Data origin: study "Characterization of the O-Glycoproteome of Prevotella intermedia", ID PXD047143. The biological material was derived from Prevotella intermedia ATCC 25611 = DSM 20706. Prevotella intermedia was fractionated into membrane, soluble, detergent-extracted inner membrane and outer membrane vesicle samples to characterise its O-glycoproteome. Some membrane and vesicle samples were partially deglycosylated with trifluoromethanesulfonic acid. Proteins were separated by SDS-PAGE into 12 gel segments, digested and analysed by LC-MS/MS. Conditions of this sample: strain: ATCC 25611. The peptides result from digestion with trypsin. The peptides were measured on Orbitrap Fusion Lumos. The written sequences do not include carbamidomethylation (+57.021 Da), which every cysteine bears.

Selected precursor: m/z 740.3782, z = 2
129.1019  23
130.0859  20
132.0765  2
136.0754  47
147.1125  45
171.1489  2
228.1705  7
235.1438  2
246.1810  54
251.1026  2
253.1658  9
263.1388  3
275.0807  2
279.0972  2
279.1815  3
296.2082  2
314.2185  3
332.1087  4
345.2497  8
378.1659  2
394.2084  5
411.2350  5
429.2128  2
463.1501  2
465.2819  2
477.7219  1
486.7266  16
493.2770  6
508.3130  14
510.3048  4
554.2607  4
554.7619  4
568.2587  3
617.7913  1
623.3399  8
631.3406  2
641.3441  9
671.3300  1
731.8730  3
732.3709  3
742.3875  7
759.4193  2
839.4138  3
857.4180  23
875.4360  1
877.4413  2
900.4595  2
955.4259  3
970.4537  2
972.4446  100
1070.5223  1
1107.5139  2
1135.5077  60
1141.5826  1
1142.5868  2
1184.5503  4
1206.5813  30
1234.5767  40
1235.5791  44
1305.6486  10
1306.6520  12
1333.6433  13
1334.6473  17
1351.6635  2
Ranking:
- [Delta:H(2)C(2)]-IRDVMTDDYVVK (prob. 65%)
Precursor neutral mass: 1478.742 Da
Matched peaks: 147.1125 (y1) | 246.1810 (y2) | 345.2497 (y3) | 508.3130 (y4) | 623.3399 (y5) | 839.4138 (y7) | 970.4537 (y8) | 1184.5503 (y10) | 296.2082 (b2) | 411.2350 (b3) | 510.3048 (b4) | 641.3441 (b5) | 742.3875 (b6) | 857.4180 (b7) | 429.2128 (b7++) | 972.4446 (b8) | 486.7266 (b8++) | 1135.5077 (b9) | 568.2587 (b9++) | 1234.5767 (b10) | 617.7913 (b10++) | 1333.6433 (b11) | 129.1019 (y1-H2O) | 130.0859 (y1-NH3) | 228.1705 (y2-H2O) | 279.1815 (b2-NH3) | 394.2084 (b3-NH3) | 493.2770 (b4-NH3) | 955.4259 (b8-NH3) | 477.7219 (b8-H2O++) | 1107.5139 (a9) | 1206.5813 (a10) | 1305.6486 (a11) | 731.8730 (p-NH3++) | 235.1438 (internal-YV-CO) | 251.1026 (internal-DY-CO) | 263.1388 (internal-YV) | 279.0972 (internal-DY) | 332.1087 (internal-TDD) | 378.1659 (internal-DYV) | 463.1501 (internal-MTDD) | 136.0754 (immonium Y) | 732.3709 (p-NH3++ iso1) | 1235.5791 (b10 iso1) | 1306.6520 (a11 iso1) | 1334.6473 (b11 iso1)